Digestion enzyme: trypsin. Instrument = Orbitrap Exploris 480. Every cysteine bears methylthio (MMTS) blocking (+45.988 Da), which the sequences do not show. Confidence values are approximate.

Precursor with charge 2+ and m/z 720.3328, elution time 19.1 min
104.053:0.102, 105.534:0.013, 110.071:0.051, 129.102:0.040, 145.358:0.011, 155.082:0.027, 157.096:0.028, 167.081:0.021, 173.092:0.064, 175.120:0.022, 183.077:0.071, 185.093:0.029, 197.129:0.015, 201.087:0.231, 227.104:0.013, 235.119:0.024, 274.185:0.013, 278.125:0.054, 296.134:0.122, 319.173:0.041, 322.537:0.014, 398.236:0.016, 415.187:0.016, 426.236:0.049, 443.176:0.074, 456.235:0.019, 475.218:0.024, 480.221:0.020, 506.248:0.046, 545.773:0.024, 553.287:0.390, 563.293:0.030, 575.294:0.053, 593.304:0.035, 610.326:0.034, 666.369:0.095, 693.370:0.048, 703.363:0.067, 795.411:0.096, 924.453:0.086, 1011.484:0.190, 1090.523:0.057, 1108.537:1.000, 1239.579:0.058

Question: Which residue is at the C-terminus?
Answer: Arginine, R.

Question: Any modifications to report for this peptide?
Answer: Nope.

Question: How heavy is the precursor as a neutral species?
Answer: The m/z less the proton mass (1.00728), all multiplied by 2, is 1438.651 Da.

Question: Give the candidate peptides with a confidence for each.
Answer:
1. EAMPSEELPHGSR | very strong

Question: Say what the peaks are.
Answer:
| m/z | ion |
|---|---|
| 175.120 | y1 |
| 319.173 | y3 |
| 456.235 | y4 |
| 553.287 | y5 |
| 666.369 | y6 |
| 795.411 | y7 |
| 924.453 | y8 |
| 1011.484 | y9 |
| 506.248 | y9(2+) |
| 1108.537 | y10 |
| 1239.579 | y11 |
| 201.087 | b2 |
| 1090.523 | y10-H2O |
| 545.773 | y10-H2O(2+) |
| 183.077 | b2-H2O |
| 173.092 | a2 |
| 157.096 | PS-CO internal |
| 167.081 | PS-H2O internal |
| 185.093 | PS internal |
| 235.119 | PH internal |
| 443.176 | PSEE internal |
| 104.053 | M immonium |
| 110.071 | H immonium |